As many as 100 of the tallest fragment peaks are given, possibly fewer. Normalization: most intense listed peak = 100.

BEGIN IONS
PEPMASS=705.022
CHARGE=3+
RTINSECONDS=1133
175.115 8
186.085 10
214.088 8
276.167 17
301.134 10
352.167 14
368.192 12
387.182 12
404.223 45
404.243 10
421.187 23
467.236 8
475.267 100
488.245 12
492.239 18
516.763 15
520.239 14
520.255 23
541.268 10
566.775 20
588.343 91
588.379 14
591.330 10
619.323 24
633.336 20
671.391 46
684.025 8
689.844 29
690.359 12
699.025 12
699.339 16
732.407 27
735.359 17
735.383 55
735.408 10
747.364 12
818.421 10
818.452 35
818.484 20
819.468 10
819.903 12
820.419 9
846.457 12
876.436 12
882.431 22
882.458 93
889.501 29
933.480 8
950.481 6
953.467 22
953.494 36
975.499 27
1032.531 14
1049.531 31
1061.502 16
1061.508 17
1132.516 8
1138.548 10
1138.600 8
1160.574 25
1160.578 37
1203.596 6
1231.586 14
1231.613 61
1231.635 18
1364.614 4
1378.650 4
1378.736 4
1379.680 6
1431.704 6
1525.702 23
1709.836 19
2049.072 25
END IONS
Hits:
1) VPADHVLGGEGQAFM(+15.99)IAQTR (confident, 99%)
PTMs: oxidation on M15; Chemical formula: C91H145N27O29S; Monoisotopic mass: 2112.0422 Da; Cleavages seen: 13 of 19; Measured neutral mass: 2112.044 Da
Interpreted peaks: 475.267 y(4); 882.458 y(7); 588.343 y(5); 1231.613 b(13); 735.383 y(6); 404.223 y(3); 953.494 y(8); 818.452 a(9); 689.844 b(14)++; 732.407 b(7); 975.499 b(10); 1160.574 b(12); 619.323 b(6); 421.187 int. PADH; 520.255 b(5); 1525.702 b(15); 633.336 int. PADHVL; 1709.836 b(17); 276.167 y(2); 699.339 prec-NH3+++; 516.763 b(11)++; 1032.531 b(11); 368.192 y(6)++; 819.903 b(16)++; 488.245 b(10)++; 699.025 prec-H2O+++; 846.457 b(9); 1138.548 y(10); 541.268 y(9)++; 591.330 a(6); 1364.614 y(13)-NH3; 1378.650 b(14)

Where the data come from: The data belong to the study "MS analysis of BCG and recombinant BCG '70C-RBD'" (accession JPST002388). The sample was digested using trypsin. The data come from TripleTOF 5600.